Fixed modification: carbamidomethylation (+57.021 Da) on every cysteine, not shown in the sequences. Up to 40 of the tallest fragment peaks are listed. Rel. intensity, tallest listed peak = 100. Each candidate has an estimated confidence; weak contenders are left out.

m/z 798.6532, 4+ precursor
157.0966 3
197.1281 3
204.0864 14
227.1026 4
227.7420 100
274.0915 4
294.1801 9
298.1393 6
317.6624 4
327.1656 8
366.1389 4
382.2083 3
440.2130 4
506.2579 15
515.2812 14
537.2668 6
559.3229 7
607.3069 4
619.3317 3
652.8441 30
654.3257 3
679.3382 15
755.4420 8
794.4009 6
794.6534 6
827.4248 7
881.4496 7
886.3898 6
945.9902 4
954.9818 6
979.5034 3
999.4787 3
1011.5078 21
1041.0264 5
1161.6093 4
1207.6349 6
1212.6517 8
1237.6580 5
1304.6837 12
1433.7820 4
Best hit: IDGGAGGDSGVLLTAQTITSESASTTTTTHITK - 0.60 / something unlisted - 0.40
Measured neutral mass: 3190.584 Da
Fragment assignments: {"537.27": "y10-NH3++", "794.40": "precursor-NH3++++", "794.65": "precursor-NH3++++ isotope", "881.45": "y17-H2O++", "886.39": "b11+", "999.48": "b12+", "1161.61": "y11+"}

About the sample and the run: The protein sample was treated with trypsin for digestion. Precursor fragmentation: HCD.